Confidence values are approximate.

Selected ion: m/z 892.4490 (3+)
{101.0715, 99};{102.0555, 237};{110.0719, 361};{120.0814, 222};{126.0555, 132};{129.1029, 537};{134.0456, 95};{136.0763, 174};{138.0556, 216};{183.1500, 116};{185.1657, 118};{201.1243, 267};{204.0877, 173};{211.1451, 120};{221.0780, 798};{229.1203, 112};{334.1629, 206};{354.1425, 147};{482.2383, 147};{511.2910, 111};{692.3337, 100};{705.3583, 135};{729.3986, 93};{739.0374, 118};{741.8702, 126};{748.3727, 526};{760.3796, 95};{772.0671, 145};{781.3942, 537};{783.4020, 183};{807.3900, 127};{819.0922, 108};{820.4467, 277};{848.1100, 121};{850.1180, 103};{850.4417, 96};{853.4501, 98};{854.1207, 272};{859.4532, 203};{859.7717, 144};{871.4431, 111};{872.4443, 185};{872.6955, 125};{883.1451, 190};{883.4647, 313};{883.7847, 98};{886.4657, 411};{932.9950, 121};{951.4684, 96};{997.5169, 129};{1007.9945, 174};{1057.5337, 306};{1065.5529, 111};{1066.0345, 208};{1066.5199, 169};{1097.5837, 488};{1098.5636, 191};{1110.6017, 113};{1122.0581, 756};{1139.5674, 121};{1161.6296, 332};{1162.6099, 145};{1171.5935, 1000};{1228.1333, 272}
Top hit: LPVNSPMNKGDTEVMKC(+57.02)IVEVISD (confidence 0.99)
Modifications: carbamidomethylation on C17
Molecular formula: C113H191N29O39S3
Backbone bonds with an ion: 12 of 23
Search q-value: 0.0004
Protein's organism: Homo sapiens
Peak assignments:
mz,ion
134.0456,y1+
221.0780,y2+
334.1629,y3+
211.1451,b2+
511.2910,b5+
692.3337,b13++
741.8702,b14++
807.3900,b15++
871.4431,b16++
1007.9945,b18++
1057.5337,b19++
1122.0581,b20++
1171.5935,b21++
1228.1333,b22++
183.1500,a2+
102.0555,imm. E

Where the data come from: Organism of origin: Homo sapiens. Sample details: genotype: wild type. Digestion enzyme: none used. The instrument in this experiment was Orbitrap Exploris 480.